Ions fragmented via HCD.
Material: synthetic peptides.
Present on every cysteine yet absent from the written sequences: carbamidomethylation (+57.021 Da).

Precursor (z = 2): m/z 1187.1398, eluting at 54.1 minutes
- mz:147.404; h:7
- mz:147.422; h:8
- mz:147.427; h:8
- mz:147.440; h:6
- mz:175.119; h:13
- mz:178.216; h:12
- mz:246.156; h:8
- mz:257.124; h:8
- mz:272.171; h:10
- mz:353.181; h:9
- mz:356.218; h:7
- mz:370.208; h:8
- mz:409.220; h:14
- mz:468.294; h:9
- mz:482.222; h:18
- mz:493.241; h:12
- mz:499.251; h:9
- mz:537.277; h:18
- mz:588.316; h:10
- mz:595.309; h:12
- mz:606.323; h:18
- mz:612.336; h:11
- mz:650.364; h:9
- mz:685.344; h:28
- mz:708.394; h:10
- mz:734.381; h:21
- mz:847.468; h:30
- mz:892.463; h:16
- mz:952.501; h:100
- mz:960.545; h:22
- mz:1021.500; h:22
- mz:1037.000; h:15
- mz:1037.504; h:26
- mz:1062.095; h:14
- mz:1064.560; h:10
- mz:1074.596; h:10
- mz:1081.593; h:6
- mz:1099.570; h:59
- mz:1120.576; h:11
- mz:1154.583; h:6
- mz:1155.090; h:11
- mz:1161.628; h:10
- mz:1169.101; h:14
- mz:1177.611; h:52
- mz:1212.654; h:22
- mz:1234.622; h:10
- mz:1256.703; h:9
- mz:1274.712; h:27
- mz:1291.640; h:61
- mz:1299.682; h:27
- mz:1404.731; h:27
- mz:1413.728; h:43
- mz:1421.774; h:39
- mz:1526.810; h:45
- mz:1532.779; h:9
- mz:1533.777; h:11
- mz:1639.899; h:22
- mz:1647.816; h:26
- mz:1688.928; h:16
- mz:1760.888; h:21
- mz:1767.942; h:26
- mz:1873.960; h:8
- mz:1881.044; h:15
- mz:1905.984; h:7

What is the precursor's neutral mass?
With 1.00728 as the proton mass, (m/z − 1.00728) × 2 = 2372.265 Da.

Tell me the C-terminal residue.
Residue: arginine (R).

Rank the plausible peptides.
YSNKLQILNSIFPGIGCPVPR, probability 99%

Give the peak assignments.
952.501 [y9]; 1099.570 [y10]; 1526.810 [y14]; 1413.728 [y13]; 1421.774 [b12]; 847.468 [b7]; 685.344 [y6]; 1274.712 [b11]; 1299.682 [y12]; 1767.942 [y16]; 1639.899 [y15]; 1212.654 [y11]; 960.545 [b8]; 734.381 [b6]; 606.323 [b5]; 1688.928 [b15]; 1881.044 [y17]; 1062.095 [y19²⁺]; 175.119 [y1]; 493.241 [b4]; 272.171 [y2]; 1074.596 [b9]; 588.316 [b5-H2O]; 1161.628 [b10]; 468.294 [y4]; 1256.703 [b11-H2O]; 1905.984 [b17]
Probably co-isolated: QQLELLDQLGNVENQLQYAR [z=2] - 246.156 [y2]; 257.124 [b2]; 370.208 [b3]; 409.220 [y3]; 499.251 [b4]; 537.277 [y4]; 612.336 [b5]; 650.364 [y5]; 892.463 [y7]; 1021.500 [y8]; 1081.593 [b9]; 1120.576 [y9]; 1234.622 [y10]; 1291.640 [y11]; 1532.779 [y13]; 1647.816 [y14]; 1760.888 [y15]